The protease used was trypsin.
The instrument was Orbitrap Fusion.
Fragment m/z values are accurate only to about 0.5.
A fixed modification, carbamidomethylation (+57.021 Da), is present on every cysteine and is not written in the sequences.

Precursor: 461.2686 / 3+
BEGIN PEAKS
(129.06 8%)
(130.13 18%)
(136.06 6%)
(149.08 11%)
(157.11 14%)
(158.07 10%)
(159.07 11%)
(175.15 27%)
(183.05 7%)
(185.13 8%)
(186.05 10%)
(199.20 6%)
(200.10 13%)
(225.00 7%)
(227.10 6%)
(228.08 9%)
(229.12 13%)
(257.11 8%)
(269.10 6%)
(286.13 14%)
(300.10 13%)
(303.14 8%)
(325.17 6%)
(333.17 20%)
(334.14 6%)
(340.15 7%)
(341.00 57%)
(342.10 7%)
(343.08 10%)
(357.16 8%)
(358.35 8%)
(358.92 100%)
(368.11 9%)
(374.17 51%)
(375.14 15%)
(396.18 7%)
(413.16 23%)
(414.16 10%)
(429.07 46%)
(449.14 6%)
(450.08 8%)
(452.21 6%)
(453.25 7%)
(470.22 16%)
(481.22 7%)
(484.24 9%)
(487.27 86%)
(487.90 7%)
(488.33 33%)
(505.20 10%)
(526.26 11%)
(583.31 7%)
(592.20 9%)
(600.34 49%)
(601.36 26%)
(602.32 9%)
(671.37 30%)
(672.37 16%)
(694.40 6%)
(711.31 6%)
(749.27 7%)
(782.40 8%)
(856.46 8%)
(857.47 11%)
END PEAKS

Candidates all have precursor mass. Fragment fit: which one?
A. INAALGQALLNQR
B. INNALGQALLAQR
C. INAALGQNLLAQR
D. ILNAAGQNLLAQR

B, namely INNALGQALLAQR. b and y ions matched to peaks: 4 for A, 15 for B, 8 for C and 9 for D.

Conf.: 99%
Identified fragments: y1-H2O+ 157.11, y1+ 175.15, a2+ 200.10, b2+ 228.08, y2-NH3+ 286.13, y2+ 303.14, b3-NH3+ 325.17, y3-NH3+ 357.16, y3+ 374.17, y3+ isotope 375.14, b4-NH3+ 396.18, b4+ 413.16, y8++ 429.07, y4-NH3+ 470.22, y4+ 487.27, b5+ 526.26, y5+ 600.34, y6+ 671.37, y6+ isotope 672.37, b7-NH3+ 694.40, b7+ 711.31, b8+ 782.40, y8+ 856.46